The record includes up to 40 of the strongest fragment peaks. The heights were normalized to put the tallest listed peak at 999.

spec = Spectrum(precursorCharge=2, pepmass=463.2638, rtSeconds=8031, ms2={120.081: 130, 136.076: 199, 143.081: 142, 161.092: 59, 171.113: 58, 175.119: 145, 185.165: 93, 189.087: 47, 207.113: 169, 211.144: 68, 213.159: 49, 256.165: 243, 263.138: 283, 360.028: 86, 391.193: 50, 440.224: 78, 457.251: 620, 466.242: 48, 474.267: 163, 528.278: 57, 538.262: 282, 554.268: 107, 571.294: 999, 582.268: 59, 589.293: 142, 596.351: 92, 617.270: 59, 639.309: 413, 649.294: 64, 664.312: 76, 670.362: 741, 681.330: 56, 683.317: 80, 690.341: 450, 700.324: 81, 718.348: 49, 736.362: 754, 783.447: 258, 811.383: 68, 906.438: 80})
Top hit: AALVNPANR
Confidence in the match: confident, 99%
Lower-ranked matches: none close
Molecular formula: C39H68N14O12 | Calculated monoisotopic mass: 924.5141 Da | Mass error: -1.2 ppm | Bond coverage: 5 of 8 | Observed mass: 924.513 Da
Labelled peaks: b2 at 143.081; y1 at 175.119; int(LV-CO) at 185.165; int(LV) at 213.159; b3 at 256.165; y4-NH3 at 440.224; y4 at 457.251; y5-NH3 at 554.268; y5 at 571.294; y6 at 670.362; y7 at 783.447

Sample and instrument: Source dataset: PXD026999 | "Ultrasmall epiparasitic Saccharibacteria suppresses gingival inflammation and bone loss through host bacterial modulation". Organism of origin: Schaalia odontolytica. Sample details: material: cell wall; medium: brain heart infusion (BHI) broth; time: 24 h growth; extract: mutanolysin-released cell wall proteins. Protein digestion was performed with trypsin. Note that the instrument was Orbitrap Fusion.